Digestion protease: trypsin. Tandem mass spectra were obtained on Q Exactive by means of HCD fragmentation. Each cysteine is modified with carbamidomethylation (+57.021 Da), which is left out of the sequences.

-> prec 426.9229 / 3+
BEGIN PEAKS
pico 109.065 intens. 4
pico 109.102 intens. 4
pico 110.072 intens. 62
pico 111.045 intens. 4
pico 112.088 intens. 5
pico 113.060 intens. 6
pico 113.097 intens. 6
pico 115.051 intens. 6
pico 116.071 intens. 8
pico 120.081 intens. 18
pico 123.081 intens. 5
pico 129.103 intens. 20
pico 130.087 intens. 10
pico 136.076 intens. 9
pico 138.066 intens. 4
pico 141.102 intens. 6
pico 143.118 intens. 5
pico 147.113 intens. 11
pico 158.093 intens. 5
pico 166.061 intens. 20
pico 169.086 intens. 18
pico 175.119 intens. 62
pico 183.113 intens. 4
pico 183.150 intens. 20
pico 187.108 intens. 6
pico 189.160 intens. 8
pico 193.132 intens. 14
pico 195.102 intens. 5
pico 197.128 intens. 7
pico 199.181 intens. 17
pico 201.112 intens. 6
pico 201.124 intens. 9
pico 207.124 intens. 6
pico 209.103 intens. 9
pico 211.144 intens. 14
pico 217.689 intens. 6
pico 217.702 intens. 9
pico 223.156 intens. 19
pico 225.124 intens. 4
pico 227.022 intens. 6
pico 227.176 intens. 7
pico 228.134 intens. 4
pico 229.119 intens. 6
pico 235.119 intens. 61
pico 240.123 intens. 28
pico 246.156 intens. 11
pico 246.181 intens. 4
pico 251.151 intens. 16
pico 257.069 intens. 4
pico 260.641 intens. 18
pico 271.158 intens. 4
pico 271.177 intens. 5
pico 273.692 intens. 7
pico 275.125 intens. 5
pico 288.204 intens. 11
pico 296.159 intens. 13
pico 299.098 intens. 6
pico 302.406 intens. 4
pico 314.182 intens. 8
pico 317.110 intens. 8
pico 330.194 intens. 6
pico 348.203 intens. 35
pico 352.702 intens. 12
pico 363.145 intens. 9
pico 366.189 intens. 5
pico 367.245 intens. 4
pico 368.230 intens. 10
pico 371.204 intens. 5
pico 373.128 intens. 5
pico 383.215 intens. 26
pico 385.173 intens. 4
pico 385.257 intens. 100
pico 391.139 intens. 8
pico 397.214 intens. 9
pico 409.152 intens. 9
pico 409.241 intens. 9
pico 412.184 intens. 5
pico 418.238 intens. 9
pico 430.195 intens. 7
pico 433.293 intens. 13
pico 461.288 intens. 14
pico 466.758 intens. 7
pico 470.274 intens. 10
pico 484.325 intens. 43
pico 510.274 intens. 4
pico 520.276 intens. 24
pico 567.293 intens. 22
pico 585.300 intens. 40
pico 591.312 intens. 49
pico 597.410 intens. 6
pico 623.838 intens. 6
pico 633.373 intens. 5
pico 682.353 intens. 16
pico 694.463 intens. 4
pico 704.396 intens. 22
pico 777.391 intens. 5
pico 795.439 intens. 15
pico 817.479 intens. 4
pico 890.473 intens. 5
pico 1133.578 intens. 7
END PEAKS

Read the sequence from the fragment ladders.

The precursor is at m/z 426.9229, its charge is 3+, and its neutral mass is 1277.747 Da.

Reading from the C-terminal end, the y series starts at water plus a proton (19.018):
y1 175.119: +156.101 = R
y2 288.204: +113.085 = L/I
y3 385.257: +97.053 = P
y4 484.325: +99.068 = V
y5 597.410: +113.085 = L/I
y6 694.463: +97.053 = P
Mass difference, last y ion to MH+: 584.29 = residues not identified by this step

Beginning at a proton (1.007), read the b ions from the N-terminus:
b(n) 314.182: +313.175 = residues not identified by this step
b(n) 371.204: +57.022 = G
b(n) 470.274: +99.070 = V
b(n) 585.300: +115.026 = D
b(n) 682.353: +97.053 = P
b(n) 795.439: +113.086 = L/I

So far the sequence reads {313.175}GVDPLVPLR, with masses in place of the unread parts. L is written for L/I.

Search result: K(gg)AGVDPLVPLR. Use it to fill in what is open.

Gap 313.175 -> K(gg)A (313.175)
The whole peptide comes to 1277.746 Da, against 1277.747 measured.

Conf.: very high
Ions assigned: immonium R-NH3 112.088; y1-NH3 158.093; y1 175.119; y3++ 193.132; int AGV 228.134; y2-NH3 271.177; y2 288.204; b2 314.182; y3-H2O 367.245; y3-NH3 368.230; b3 371.204; y3 385.257; b4 470.274; y4 484.325; b5-H2O 567.293; b5 585.300; y5 597.410; b6 682.353; y6 694.463; b7 795.439
Probable second peptide in the scan: LPHIIGGSDLIAHHAR (4+), giving b2 211.144; y2 246.156; b3 348.203; y3 383.215; b4 461.288; y4 520.276; y5 591.312; y6 704.396; y7 817.479; b9 890.473; y11 1133.578